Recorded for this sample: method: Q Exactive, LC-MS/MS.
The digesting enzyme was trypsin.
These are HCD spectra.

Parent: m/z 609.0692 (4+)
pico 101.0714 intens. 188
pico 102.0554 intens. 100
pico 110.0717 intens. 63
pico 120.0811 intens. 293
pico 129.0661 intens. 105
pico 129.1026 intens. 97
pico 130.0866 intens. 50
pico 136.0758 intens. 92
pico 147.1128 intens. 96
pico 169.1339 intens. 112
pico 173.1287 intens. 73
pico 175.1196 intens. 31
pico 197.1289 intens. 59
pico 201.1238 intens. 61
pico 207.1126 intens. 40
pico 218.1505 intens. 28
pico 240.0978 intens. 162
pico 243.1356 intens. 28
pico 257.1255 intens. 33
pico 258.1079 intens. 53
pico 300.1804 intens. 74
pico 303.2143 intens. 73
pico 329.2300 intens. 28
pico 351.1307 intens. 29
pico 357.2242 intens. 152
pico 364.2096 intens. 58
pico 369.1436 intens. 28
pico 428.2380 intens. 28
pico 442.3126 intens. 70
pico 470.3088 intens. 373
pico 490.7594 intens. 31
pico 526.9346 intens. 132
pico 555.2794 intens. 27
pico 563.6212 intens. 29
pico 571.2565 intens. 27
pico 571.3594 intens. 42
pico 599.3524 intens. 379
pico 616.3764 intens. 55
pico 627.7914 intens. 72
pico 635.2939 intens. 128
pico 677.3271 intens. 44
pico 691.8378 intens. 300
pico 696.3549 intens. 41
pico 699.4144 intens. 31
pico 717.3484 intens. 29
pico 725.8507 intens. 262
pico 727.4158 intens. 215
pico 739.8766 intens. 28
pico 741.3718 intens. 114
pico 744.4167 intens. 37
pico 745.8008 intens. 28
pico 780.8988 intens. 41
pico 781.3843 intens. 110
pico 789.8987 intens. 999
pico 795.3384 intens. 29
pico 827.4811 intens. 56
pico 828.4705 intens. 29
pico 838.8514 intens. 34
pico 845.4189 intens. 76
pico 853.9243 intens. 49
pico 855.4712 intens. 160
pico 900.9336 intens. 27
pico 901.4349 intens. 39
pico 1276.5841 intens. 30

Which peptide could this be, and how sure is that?
RTVIEQQPVLC[+57.0215]EVFC[+57.0215]RDRK 99%

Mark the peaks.
| m/z | ion |
|---|---|
| 147.11 | y1 +K |
| 303.21 | y2 +R |
| 490.76 | y7²⁺ |
| 555.28 | y8²⁺ +E |
| 635.29 | y9²⁺ +C[+57.0215] |
| 691.84 | y10²⁺ +L |
| 741.37 | y11²⁺ +V |
| 789.90 | y12²⁺ +P |
| 526.93 | y12³⁺ |
| 853.92 | y13²⁺ +Q |
| 357.22 | b3 +RTV |
| 470.31 | b4 +I |
| 599.35 | b5 +E |
| 300.18 | b5²⁺ |
| 727.42 | b6 +Q |
| 364.21 | b6²⁺ |
| 855.47 | b7 +Q |
| 428.24 | b7²⁺ |
| 129.10 | y1-H2O |
| 130.09 | y1-NH3 |
| 717.35 | y5-NH3 |
| 780.90 | y12-H2O²⁺ |
| 781.38 | y12-NH3²⁺ |
| 845.42 | y13-NH3²⁺ |
| 329.23 | a3 |
| 442.31 | a4 |
| 571.36 | a5 |
| 699.41 | a6 |
| 169.13 | internal PV-CO |
| 173.13 | internal TV-CO |
| 197.13 | internal PV |
| 201.12 | internal TV |
| 240.10 | internal EQ-H2O |
| 243.14 | internal IE |
| 257.13 | internal QQ |
| 258.11 | internal EQ |
| 101.07 | imm. Q |
| 102.06 | imm. E |
| 120.08 | imm. F |

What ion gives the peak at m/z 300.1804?
Ion b5²⁺ is the peak at m/z 300.1804: the first 5 residues (RTVIE), charge 2+.

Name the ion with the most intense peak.
At m/z 789.8987: y12²⁺, corresponding to the last 12 residues (PVLCEVFCRDRK), charge 2+.